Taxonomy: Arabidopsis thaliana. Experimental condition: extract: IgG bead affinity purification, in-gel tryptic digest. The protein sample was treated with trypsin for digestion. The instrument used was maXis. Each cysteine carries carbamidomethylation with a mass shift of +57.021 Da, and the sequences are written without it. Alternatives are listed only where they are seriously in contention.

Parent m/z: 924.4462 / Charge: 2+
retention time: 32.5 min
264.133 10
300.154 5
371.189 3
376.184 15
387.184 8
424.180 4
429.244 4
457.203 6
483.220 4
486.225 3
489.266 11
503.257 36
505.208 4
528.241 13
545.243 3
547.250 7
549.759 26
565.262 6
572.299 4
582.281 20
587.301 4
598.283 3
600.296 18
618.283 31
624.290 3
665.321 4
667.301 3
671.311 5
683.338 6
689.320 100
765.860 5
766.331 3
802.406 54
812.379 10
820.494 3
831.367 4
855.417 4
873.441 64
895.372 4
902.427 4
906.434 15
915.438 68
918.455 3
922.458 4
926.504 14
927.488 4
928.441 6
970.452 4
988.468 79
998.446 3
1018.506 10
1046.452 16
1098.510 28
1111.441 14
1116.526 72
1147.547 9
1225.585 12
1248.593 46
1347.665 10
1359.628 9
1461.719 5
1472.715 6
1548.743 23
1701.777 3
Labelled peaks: 300.154 b2; 376.184 y3; 387.184 b3; 429.244 int(KSNV); 483.220 b4-H2O; 489.266 y4; 565.262 y10-H2O^2+; 582.281 b5-H2O; 600.296 b5; 665.321 y12-H2O^2+; 671.311 b12-H2O^2+; 683.338 b6-H2O; 765.860 y14-H2O^2+; 812.379 b7-H2O; 915.438 p-H2O^2+; 1018.506 y9; 1046.452 b9; 1147.547 y10; 1248.593 y11; 1347.665 y12; 1359.628 b12; 1461.719 y13; 1472.715 b13; 1548.743 y14; 1701.777 b15
Proposed sequence: [Acetyl]-EKSNVTETDIAEINDK, 0.80; else another sequence or form, 0.20